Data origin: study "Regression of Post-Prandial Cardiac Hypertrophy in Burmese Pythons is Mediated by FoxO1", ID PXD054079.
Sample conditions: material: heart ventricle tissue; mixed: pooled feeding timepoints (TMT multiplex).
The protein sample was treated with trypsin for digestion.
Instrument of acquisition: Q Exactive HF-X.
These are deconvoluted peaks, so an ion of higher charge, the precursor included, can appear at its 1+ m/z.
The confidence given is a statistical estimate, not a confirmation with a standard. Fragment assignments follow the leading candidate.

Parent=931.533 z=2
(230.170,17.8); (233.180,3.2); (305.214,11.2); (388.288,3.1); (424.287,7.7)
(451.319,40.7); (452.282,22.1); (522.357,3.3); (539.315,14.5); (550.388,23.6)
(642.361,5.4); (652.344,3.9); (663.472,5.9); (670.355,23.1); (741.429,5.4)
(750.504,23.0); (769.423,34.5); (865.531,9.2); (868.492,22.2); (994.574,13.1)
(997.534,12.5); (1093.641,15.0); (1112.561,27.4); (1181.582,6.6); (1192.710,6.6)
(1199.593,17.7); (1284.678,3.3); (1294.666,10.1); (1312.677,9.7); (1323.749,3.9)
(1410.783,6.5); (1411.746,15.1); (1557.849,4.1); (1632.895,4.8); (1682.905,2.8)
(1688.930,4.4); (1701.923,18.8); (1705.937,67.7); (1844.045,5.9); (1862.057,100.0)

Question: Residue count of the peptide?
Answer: Peptide length = 11 residues.

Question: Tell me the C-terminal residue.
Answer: K, lysine.

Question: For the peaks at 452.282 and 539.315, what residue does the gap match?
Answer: The spacing comes out at 87.033. That corresponds to serine (S), residue mass 87.032.

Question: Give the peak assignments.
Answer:
- y1 +K(tmtpro), 451.319
- y2 +V, 550.388
- y3 +I, 663.472
- y4 +S, 750.504
- y5 +D, 865.531
- y6 +E, 994.574
- y7 +V, 1093.641
- y8 +V, 1192.710
- y9 +M, 1323.749
- y10 +S, 1410.783
- b1 +(tmtpro)-F, 452.282
- b2 +S, 539.315
- b3 +M, 670.355
- b4 +V, 769.423
- b5 +V, 868.492
- b6 +E, 997.534
- b7 +D, 1112.561
- b8 +S, 1199.593
- b9 +I, 1312.677
- b10 +V, 1411.746
- b3-H2O, 652.344
- b8-H2O, 1181.582
- b9-H2O, 1294.666
- a1, 424.287
- a3, 642.361
- a4, 741.429
- a9, 1284.678
- precursor, 1862.057
- tag ion, 305.214

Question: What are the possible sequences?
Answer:
* (tmtpro)-FSMVVEDSIVK(tmtpro): almost certain, 99%

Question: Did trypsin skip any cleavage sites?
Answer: Missed sites: 0.

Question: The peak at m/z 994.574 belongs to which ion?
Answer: m/z 994.574 is labelled y6, which refers to the last 6 residues (EDSIVK), charge 1+.

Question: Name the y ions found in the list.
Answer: y1, y2, y3, y4, y5, y6, y7, y8, y9 and y10.

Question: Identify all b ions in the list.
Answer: b1, b2, b3, b4, b5, b6, b7, b8, b9 and b10.